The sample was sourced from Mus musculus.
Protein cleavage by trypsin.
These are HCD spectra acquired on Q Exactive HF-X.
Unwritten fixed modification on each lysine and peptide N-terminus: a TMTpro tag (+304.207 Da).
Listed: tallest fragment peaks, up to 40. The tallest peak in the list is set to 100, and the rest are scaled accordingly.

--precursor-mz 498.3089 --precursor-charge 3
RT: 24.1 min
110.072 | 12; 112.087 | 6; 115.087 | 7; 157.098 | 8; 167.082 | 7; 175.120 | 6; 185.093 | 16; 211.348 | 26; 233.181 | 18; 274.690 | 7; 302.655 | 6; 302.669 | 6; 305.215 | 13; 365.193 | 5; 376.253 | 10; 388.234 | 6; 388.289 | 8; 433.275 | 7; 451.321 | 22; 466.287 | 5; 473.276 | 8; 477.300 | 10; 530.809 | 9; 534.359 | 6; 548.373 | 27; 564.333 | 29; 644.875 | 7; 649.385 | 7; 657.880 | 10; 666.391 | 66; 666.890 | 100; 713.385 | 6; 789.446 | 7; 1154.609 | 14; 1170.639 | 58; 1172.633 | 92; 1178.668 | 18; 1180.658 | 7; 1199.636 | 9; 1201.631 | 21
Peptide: ATSPQRPK, 99%
PTMs: only the fixed ones; Chemical formula: C53[13C]14H115N15[15N]4O18; Calculated mass: 1491.9019 Da; Mass error: +2.0 ppm; Share of listed intensity explained: 19%; Bond coverage: 6 of 7; Protein: Myelin-associated oligodendrocyte basic protein (Mobp, Q9D2P8); Position in protein: 72-79; Observed mass: 1491.905 Da; Residues whose order the peaks leave open: P4-Q5
What each peak is: R-NH3 immonium (112.087), y2++ (274.690), cleaved tag (305.215), b1+ (376.253), y1+ (451.321), b6++ (473.276), b2+ (477.300), y2+ (548.373), b3+ (564.333), b5+ (789.446)